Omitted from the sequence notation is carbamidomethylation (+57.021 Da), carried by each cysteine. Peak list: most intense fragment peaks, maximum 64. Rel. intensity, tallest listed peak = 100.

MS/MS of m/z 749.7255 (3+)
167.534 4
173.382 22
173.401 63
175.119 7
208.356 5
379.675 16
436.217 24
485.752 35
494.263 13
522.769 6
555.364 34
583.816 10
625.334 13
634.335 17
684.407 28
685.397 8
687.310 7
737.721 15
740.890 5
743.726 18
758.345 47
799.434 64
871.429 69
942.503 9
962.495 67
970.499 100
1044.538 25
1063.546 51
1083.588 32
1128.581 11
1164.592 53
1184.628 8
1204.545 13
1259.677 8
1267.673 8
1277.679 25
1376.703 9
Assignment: DRTEANALVLTTYDEPALVR
P(correct): 99%
Modified residues: none; Elemental formula: C97H159N27O34; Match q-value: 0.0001; Measured neutral mass: 2246.155 Da; Stretches of unproven order: D1-N6, P16-V19
Fragment annotation:
167.534 4 n/a
173.382 22 n/a
173.401 63 n/a
175.119 7 y1
208.356 5 n/a
379.675 16 b7^2+
436.217 24 b8^2+
485.752 35 b9^2+
494.263 13 n/a
522.769 6 n/a
555.364 34 y5
583.816 10 b11-H2O^2+
625.334 13 n/a
634.335 17 b12-H2O^2+
684.407 28 y6
685.397 8 n/a
687.310 7 b6
737.721 15 n/a
740.890 5 n/a
743.726 18 prec-H2O^3+
758.345 47 b7
799.434 64 y7
871.429 69 b8
942.503 9 a9
962.495 67 y8
970.499 100 b9
1044.538 25 n/a
1063.546 51 y9
1083.588 32 b10
1128.581 11 n/a
1164.592 53 y10
1184.628 8 b11
1204.545 13 n/a
1259.677 8 y11-H2O
1267.673 8 b12-H2O
1277.679 25 y11
1376.703 9 n/a

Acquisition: Origin (species): Ferrimicrobium acidiphilum DSM 19497. Sample details: run type: fraction series; strain: DSM 19497; material: cells; fraction: basic reverse phase fraction 08. Digest: trypsin. Instrument: Orbitrap Fusion, HCD.